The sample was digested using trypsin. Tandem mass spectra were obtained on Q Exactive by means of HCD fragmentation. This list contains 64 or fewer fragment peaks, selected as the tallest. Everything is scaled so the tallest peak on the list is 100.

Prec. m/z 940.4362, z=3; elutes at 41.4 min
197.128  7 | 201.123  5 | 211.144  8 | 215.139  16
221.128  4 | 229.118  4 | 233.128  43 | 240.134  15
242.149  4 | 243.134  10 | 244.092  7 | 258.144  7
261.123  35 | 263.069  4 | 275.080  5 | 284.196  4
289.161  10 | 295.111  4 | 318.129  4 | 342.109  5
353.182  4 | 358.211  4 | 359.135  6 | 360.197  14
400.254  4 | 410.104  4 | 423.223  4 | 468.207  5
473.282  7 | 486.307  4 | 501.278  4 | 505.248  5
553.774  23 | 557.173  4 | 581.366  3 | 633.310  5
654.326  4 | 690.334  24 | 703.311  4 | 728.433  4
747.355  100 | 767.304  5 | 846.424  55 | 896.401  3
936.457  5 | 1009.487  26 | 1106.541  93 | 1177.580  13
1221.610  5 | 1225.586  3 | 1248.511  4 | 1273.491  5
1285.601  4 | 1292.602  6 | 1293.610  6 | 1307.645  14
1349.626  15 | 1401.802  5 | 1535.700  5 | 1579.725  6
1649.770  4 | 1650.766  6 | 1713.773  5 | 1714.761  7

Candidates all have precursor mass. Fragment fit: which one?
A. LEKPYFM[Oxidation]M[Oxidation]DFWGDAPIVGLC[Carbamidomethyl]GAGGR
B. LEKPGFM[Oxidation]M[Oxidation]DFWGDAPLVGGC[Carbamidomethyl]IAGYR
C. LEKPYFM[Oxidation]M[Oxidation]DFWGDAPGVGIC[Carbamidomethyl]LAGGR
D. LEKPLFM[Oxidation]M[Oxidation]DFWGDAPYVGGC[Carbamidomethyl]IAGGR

Which one? D, LEKPLFM[Oxidation]M[Oxidation]DFWGDAPYVGGC[Carbamidomethyl]IAGGR. Ion matches (b and y): 6 for A, 1 for B, 5 for C and 19 for D.

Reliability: almost certain
Ion assignments: [(747.355, "y(8)"), (1106.541, "y(11)"), (846.424, "y(9)"), (233.128, "PY-CO internal"), (261.123, "PY internal"), (1009.487, "y(10)"), (690.334, "y(7)"), (553.774, "y(11)++"), (215.139, "a(2)"), (1349.626, "y(14)"), (240.134, "EK-H2O internal"), (360.197, "y(4)"), (1177.580, "y(12)"), (243.134, "b(2)"), (289.161, "y(3)"), (211.144, "PL internal"), (244.092, "GDA internal"), (258.144, "EK internal"), (473.282, "y(5)"), (1650.766, "b(14)-CH4SO isotope"), (359.135, "WGD internal"), (1293.610, "y(13) isotope"), (1292.602, "y(13)"), (505.248, "y(10)++"), (633.310, "y(6)"), (1713.773, "b(14)"), (275.080, "GGC[Carbamidomethyl] internal"), (1535.700, "y(15)"), (1649.770, "b(14)-CH4SO"), (557.173, "FM[Oxidation]M[Oxidation]D internal"), (295.111, "FM[Oxidation] internal"), (263.069, "M[Oxidation]D internal"), (728.433, "b(6)"), (242.149, "IAG internal"), (358.211, "PLF internal"), (486.307, "KPLF internal"), (410.104, "M[Oxidation]M[Oxidation]D internal"), (581.366, "b(5)")]